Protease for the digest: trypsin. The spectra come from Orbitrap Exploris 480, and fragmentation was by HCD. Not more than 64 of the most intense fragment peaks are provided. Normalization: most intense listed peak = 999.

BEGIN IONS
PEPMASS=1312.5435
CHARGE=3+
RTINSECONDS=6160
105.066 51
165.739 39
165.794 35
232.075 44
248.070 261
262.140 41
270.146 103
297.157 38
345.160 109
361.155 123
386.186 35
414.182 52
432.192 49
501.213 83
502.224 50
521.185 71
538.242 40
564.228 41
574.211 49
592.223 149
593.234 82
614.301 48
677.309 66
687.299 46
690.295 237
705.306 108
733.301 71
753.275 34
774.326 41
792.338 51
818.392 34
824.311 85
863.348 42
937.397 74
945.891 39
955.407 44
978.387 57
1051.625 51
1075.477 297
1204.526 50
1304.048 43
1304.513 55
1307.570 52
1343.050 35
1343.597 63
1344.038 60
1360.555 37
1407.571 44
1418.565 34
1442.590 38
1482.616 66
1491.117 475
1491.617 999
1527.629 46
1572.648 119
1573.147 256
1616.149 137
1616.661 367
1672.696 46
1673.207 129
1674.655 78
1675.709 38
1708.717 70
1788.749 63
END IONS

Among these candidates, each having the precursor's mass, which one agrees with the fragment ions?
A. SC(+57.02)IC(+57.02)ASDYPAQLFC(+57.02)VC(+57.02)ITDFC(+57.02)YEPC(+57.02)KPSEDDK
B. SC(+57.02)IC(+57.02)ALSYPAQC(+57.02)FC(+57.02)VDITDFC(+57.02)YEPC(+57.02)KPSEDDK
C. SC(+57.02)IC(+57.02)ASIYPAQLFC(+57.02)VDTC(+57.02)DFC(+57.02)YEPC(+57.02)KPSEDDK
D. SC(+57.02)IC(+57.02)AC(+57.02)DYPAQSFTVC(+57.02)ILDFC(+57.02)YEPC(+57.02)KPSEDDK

(B)

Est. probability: 0.99
Fragment assignments:
int(C(+57.02)A): 232.075
b2: 248.070
y2: 262.140
int(PAQ): 297.157
int(IC(+57.02)A): 345.160
b3: 361.155
int(PC(+57.02)K): 386.186
int(C(+57.02)ALS): 432.192
b4: 521.185
y9^2+: 538.242
a5: 564.228
b5-H2O: 574.211
b5: 592.223
y5: 593.234
a6: 677.309
b6-H2O: 687.299
y6: 690.295
b6: 705.306
b7-H2O: 774.326
b7: 792.338
y7: 818.392
b8-H2O: 937.397
y15^2+: 945.891
b8: 955.407
y9: 1075.477
y10: 1204.526
y21^2+: 1343.050
y23^2+: 1442.590
y24-NH3^2+: 1482.616
y24^2+: 1491.117
y24^2+ isotope: 1491.617
y12: 1527.629
y25^2+: 1572.648
y25^2+ isotope: 1573.147
y26^2+: 1616.149
y26^2+ isotope: 1616.661
y27^2+: 1672.696
y27^2+ isotope: 1673.207
y13: 1674.655